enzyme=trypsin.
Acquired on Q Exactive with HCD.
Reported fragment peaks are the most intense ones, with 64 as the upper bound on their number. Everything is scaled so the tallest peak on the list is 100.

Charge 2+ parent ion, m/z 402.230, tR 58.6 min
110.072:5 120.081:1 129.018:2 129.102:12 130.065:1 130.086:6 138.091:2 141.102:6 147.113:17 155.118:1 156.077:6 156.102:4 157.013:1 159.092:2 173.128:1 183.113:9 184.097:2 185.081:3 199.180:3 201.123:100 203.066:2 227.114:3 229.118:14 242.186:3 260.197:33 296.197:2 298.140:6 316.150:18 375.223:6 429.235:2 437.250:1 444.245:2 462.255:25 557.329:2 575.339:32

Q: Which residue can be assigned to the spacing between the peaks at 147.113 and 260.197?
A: Gap 113.084: leucine or isoleucine (L/I), residue mass 113.084.

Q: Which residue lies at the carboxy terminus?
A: Lysine (K).

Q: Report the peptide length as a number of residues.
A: Peptide length = 7 residues.

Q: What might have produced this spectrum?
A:
- DLISDLK (near certain)

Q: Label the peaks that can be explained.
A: 201.123 a2, 260.197 y2, 575.339 y5, 462.255 y4, 316.150 int(ISD), 147.113 y1, 229.118 b2, 129.102 y1-H2O, 298.140 int(ISD-H2O), 130.086 y1-NH3, 375.223 y3, 242.186 y2-H2O, 557.329 y5-H2O, 429.235 b4, 444.245 y4-H2O, 203.066 int(SD)

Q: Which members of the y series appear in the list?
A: y1, y2, y3, y4 and y5.

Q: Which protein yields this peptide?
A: Annexin B9 (AnxB9, P22464), residues 70 to 76.

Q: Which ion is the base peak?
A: The peak at m/z 201.123 is assigned to a2, which represents the first 2 residues (DL), charge 1+, minus CO.

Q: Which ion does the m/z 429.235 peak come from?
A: Identity of m/z 429.235: b4 - the first 4 residues (DLIS), charge 1+.